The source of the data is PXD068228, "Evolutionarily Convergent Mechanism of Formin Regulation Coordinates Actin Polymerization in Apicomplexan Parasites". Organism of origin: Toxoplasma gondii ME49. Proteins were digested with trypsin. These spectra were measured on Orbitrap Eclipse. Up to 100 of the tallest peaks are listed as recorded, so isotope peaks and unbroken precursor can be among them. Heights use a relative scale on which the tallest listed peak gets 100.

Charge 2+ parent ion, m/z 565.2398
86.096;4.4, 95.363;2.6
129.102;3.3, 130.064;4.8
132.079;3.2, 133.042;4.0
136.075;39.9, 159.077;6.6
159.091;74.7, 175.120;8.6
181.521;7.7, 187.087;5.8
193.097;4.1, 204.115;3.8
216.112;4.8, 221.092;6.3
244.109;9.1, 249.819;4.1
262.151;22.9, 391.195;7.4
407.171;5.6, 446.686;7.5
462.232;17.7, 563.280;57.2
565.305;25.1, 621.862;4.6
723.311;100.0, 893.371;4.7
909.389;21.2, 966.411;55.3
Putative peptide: YGWC(+57.02)TAESR (0.99)
Molecular formula: C48H68N14O16S | Monoisotopic mass: 1128.4658 Da | Error: -0.7 ppm | Share of listed intensity explained: 85% | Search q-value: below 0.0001 | Order not fixed by the main ion series: none
Peak annotations: 175.120: y1 +R | 262.151: y2 +S | 391.195: y3 +E | 462.232: y4 +A | 563.280: y5 +T | 723.311: y6 +C(+57.02) | 909.389: y7 +W | 966.411: y8 +G | 221.092: b2 +YG | 407.171: b3 +W | 446.686: y7-NH3++ | 193.097: a2 | 216.112: internal GW-CO | 244.109: internal GW | 133.042: Imm-C(cam) | 136.075: Imm-Y | 159.091: Imm-W